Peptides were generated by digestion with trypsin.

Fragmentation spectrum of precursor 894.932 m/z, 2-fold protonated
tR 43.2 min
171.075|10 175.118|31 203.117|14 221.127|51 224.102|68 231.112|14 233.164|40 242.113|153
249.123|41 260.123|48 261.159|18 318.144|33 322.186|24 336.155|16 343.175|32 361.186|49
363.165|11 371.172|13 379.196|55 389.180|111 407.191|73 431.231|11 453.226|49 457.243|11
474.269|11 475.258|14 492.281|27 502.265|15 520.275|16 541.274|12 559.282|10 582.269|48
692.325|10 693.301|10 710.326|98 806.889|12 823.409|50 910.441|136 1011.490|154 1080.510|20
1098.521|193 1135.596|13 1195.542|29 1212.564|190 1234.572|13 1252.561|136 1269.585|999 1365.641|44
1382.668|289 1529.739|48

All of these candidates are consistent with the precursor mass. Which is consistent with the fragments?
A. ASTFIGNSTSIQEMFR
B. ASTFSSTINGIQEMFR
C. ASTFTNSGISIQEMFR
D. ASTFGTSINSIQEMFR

A, ASTFIGNSTSIQEMFR. Matches among the b and y ions: 16 for A, 10 for B, 11 for C and 11 for D.

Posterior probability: 0.99
Peak labels: 175.12 y1; 221.13 internal-TF-CO; 231.11 internal-TF-H2O; 233.16 internal-FI-CO; 242.11 b3-H2O; 249.12 internal-TF; 260.12 b3; 261.16 internal-FI; 318.14 internal-STF-H2O; 322.19 y2; 336.16 internal-STF; 379.20 a4; 389.18 b4-H2O; 407.19 b4; 453.23 y3; 492.28 a5; 502.27 b5-H2O; 520.28 b5; 559.28 b6-H2O; 582.27 y4; 693.30 y5-NH3; 710.33 y5; 806.89 y14-H2O++; 823.41 y6; 910.44 y7; 1011.49 y8; 1080.51 y9-H2O; 1098.52 y9; 1195.54 y10-NH3; 1212.56 y10; 1252.56 y11-NH3; 1269.59 y11; 1365.64 y12-NH3; 1382.67 y12; 1529.74 y13